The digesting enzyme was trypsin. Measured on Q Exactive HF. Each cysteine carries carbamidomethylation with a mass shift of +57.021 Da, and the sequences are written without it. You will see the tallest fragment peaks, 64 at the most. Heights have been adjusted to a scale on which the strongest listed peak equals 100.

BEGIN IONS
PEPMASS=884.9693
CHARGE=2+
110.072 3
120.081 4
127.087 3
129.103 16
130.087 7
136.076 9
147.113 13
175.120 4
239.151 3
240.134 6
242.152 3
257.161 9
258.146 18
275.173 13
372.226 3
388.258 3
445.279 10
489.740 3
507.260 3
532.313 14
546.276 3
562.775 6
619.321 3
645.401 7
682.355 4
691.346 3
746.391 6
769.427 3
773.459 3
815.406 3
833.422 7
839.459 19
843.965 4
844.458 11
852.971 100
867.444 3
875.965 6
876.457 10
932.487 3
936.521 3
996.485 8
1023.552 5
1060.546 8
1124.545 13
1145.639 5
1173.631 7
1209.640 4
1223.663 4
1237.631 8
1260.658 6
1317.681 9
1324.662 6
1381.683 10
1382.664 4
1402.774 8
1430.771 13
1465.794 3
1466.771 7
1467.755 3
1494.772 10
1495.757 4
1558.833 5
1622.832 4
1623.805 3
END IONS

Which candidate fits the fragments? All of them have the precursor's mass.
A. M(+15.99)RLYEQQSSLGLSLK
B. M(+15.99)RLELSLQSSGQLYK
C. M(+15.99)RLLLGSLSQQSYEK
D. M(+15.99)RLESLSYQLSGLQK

D

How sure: 99%
Peak annotations: 852.971: precursor-CH4SO(2+), 258.146: y2-NH3, 129.103: y1-H2O, 532.313: y5, 1124.545: b9, 147.113: y1, 275.173: y2, 1430.771: b13-CH4SO, 1494.772: b13, 1381.683: b12, 445.279: y4, 876.457: precursor-NH3(2+), 136.076: Imm-Y, 257.161: y2-H2O, 1317.681: b12-CH4SO, 1060.546: b9-CH4SO, 996.485: b8, 1237.631: b10, 1173.631: b10-CH4SO, 1466.771: a13, 130.087: y1-NH3, 645.401: y6, 833.422: b7, 562.775: b9(2+), 875.965: precursor-H2O(2+), 1324.662: b11, 1260.658: b11-CH4SO, 746.391: b6, 1023.552: y9, 1558.833: b14-CH4SO, 1209.640: a10, 1622.832: b14, 1223.663: y11, 388.258: y3, 932.487: b8-CH4SO, 242.152: internal QL, 546.276: b4, 773.459: y7, 936.521: y8, 769.427: b7-CH4SO, 1465.794: y13, 815.406: b7-H2O, 691.346: b12(2+), 489.740: b8-H2O(2+), 619.321: b10(2+)